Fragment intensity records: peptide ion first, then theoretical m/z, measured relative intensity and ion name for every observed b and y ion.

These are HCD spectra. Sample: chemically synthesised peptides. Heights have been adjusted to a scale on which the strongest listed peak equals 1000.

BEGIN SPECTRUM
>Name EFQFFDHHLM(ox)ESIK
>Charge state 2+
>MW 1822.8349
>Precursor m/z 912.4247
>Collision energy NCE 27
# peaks
147.113 (607) (y1)
347.229 (476) (y3)
405.177 (1000) (b3)
476.271 (476) (y4)
552.245 (417) (b4)
623.307 (476) (y5)
710.340 (571) (y11++)
782.830 (631) (b12++)
847.903 (381) (y13++)
873.450 (679) (y7)
951.400 (440) (b7)
1010.509 (798) (y8)
1088.458 (440) (b8)
1125.536 (500) (y9)
1348.578 (428) (b10)
END SPECTRUM

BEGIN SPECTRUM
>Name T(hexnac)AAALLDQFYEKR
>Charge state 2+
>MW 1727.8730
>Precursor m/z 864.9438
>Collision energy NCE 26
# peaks
175.119 (180) (y1)
303.214 (410) (y2)
432.257 (160) (y3)
549.783 (60) (y8++)
595.320 (60) (y4)
606.325 (270) (y9++)
641.843 (340) (y10++)
677.362 (770) (y11++)
712.880 (140) (y12++)
742.388 (150) (y5)
870.447 (880) (y6)
985.474 (900) (y7)
1098.558 (1000) (y8)
1211.642 (530) (y9)
1282.679 (380) (y10)
1353.716 (280) (y11)
END SPECTRUM

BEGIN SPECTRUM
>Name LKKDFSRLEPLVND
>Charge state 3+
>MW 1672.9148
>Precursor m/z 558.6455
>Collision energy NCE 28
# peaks
134.045 (130) (y1)
242.186 (50) (b2)
248.088 (340) (y2)
347.156 (20) (y3)
557.293 (10) (y5)
559.322 (600) (b9++)
607.848 (200) (b10++)
664.390 (1000) (b11++)
713.924 (650) (b12++)
770.946 (120) (b13++)
1117.636 (30) (b9)
END SPECTRUM

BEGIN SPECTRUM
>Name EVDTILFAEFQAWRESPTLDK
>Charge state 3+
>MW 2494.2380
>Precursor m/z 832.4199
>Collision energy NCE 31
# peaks
147.113 (110) (y1)
229.118 (150) (b2)
262.140 (140) (y2)
344.145 (40) (b3)
375.224 (50) (y3)
445.193 (40) (b4)
558.277 (40) (b5)
573.324 (120) (y5)
601.812 (30) (y10++)
660.356 (70) (y6)
665.841 (30) (y11++)
739.375 (170) (y12++)
789.399 (30) (y7)
803.897 (120) (y13++)
818.429 (20) (b7)
839.415 (460) (y14++)
912.949 (670) (y15++)
945.500 (90) (y8)
969.491 (1000) (y16++)
1026.033 (140) (y17++)
1076.557 (50) (y18++)
1131.579 (30) (y9)
1134.071 (220) (y19++)
1202.616 (100) (y10)
1477.743 (30) (y12)
END SPECTRUM

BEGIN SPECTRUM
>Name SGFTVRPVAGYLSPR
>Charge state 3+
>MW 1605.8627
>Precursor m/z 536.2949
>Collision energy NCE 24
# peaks
145.061 (70) (b2)
236.648 (30) (y4++)
272.172 (30) (y2)
292.129 (90) (b3)
318.179 (40) (y5++)
324.677 (20) (b6++)
346.690 (10) (y6++)
359.204 (170) (y3)
373.203 (20) (b7++)
382.208 (10) (y7++)
393.177 (40) (b4)
422.737 (20) (b8++)
458.256 (30) (b9++)
472.288 (190) (y4)
480.269 (30) (y9++)
486.767 (20) (b10++)
558.320 (150) (y10++)
568.298 (20) (b11++)
607.854 (350) (y11++)
635.351 (50) (y5)
648.346 (30) (b6)
658.378 (1000) (y12++)
692.373 (100) (y6)
731.912 (280) (y13++)
760.423 (110) (y14++)
763.410 (50) (y7)
844.468 (30) (b8)
915.505 (30) (b9)
959.531 (20) (y9)
972.526 (50) (b10)
1135.589 (30) (b11)
END SPECTRUM